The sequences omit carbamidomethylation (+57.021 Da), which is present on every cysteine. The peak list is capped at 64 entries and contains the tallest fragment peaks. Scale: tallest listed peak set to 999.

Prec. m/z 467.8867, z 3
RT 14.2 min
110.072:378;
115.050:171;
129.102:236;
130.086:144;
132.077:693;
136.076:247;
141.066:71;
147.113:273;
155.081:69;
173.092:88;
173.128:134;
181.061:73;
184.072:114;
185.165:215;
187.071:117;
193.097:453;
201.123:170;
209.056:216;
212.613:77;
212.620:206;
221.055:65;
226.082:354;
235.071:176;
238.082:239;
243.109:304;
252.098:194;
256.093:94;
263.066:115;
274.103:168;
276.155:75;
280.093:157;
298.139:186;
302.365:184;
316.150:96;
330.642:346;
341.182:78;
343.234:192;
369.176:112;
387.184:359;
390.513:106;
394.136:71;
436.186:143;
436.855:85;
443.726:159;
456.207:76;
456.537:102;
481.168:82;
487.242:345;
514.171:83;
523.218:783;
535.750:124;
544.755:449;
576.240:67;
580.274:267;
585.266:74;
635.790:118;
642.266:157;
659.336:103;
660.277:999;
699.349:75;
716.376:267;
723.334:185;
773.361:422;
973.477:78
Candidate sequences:
* NQADSLIHSCEK | 99%
PTMs: only the fixed ones
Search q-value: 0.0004
Source protein: Chaperone protein DnaK (dnaK, O32482)
Position in protein: 537-548
Fragment annotation:
* 110.072 = immonium H
* 129.102 = y1-H2O+
* 130.086 = y1-NH3+
* 147.113 = y1+
* 173.128 = internal-SL-CO
* 187.071 = internal-AD
* 201.123 = internal-SL
* 226.082 = b2-NH3+
* 243.109 = b2+
* 256.093 = internal-ADS-H2O
* 274.103 = internal-ADS
* 276.155 = y2+
* 298.139 = internal-DSL-H2O
* 316.150 = internal-DSL
* 330.642 = y5++
* 387.184 = y6++
* 436.186 = y3+
* 443.726 = y7++
* 487.242 = y8++
* 514.171 = internal-HSCE
* 523.218 = y4+
* 535.750 = y9-H2O++
* 544.755 = y9++
* 580.274 = y10++
* 635.790 = y11-NH3++
* 642.266 = y5-H2O+
* 660.277 = y5+
* 773.361 = y6+
* 973.477 = y8+

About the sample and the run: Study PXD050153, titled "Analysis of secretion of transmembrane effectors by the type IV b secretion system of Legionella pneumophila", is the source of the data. The specimen is from Legionella pneumophila. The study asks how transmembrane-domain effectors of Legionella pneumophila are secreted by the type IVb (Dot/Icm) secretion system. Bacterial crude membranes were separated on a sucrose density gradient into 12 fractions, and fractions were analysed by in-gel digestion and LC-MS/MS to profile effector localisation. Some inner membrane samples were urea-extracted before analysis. The enzyme used for digestion was trypsin. The instrument in this experiment was Q Exactive; ions were fragmented by HCD.